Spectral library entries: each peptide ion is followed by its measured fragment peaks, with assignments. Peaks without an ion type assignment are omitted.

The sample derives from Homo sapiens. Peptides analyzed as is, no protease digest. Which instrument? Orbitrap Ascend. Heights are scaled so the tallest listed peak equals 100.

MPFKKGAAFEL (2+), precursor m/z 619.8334
(120.081, 20) <immonium F>; (201.106, 6) <a2>; (243.134, 18) <y2-H2O>; (611.328, 8) <precursor-NH3²⁺>
(831.455, 7) <b8>; (863.505, 7) <y8>; (950.531, 11) <a9>; (978.529, 14) <b9>
(1010.566, 18) <y9>; (1107.613, 19) <y10>; (1238.658, 100) <precursor>
Probability correct: 99%

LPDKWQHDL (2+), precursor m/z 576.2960
(183.149, 3) <a2>; (247.129, 3) <y2>; (341.182, 4) <PDK internal>; (384.188, 10) <y3>
(698.326, 8) <y5>; (792.377, 12) <PDKWQH internal>; (826.422, 10) <y6>; (905.465, 9) <b7>
(941.451, 20) <y7>; (1020.490, 29) <b8>; (1038.501, 100) <y8>; (1151.585, 70) <precursor>
Probability correct: 99%